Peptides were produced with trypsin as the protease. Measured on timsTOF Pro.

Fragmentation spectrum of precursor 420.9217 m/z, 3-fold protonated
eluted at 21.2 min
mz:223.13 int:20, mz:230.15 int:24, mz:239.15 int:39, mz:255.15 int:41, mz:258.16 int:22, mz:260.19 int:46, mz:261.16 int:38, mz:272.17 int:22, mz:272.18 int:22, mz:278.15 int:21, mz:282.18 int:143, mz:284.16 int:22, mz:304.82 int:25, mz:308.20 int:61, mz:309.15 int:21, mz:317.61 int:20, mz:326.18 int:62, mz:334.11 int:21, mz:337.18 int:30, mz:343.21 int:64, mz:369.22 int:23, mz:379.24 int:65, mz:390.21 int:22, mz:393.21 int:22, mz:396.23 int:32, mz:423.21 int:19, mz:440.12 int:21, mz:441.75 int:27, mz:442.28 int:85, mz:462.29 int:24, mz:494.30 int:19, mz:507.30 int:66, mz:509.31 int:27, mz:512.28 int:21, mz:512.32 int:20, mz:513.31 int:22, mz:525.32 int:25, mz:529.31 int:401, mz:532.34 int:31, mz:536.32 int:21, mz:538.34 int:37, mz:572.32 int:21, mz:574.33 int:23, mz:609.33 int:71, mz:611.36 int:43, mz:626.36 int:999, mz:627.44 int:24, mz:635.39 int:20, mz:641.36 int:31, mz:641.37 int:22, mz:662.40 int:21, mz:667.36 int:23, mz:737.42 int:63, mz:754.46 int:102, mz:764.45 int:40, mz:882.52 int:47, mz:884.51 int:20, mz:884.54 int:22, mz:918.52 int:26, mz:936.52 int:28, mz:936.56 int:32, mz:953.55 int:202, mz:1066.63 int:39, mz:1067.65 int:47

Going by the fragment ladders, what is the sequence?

The precursor appears at m/z 420.9217 with charge 3+; its neutral mass is 1259.743 Da.

y ions in order from the C-terminus, measured from water plus a proton (19.018):
y2 272.18: +253.16 = a gap consistent with P + R
y3 343.21: +71.03 = A
y4 442.28: +99.07 = V
y5 529.31: +87.03 = S
y6 626.36: +97.05 = P
y7 754.46: +128.10 = K
y8 882.52: +128.06 = Q
y9 953.55: +71.03 = A
y10 1066.63: +113.08 = L/I
Mass difference, last y ion to MH+: 194.12 = maybe P + P

Reading the b ions from the N-terminus, with a proton (1.007) as the start:
b ion 308.20: +307.19 = unidentified residues
b ion 379.24: +71.04 = A
b ion 507.30: +128.06 = Q
b ion 635.39: +128.09 = K

Reading, N- to C-terminus: [gap 194.12]LAQKPSVA[gap 253.16] (unresolved stretches are given as masses). L stands for leucine or isoleucine, which have the same mass.

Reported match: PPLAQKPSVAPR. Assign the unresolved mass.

PP weighs 194.106, for the gap of 194.12.
PR weighs 253.154, for the gap of 253.16.
Calculated mass 1259.735 Da; observed 1259.743 Da.

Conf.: 0.99
Matched peaks:
ion	m/z
y2	272.18
y3	343.21
y4	442.28
y5	529.31
y6	626.36
y7	754.46
y8	882.52
y8(2+)	441.75
y9	953.55
y10	1066.63
b3	308.20
b4	379.24
b5	507.30
b6	635.39
y2-17	255.15
y3-17	326.18
y5-17	512.28
y6-17	609.33
y7-17	737.42
y7-17(2+)	369.22
y9-17	936.52
int(PLA)	282.18
int(PSV)	284.16
int(PLAQK)	538.34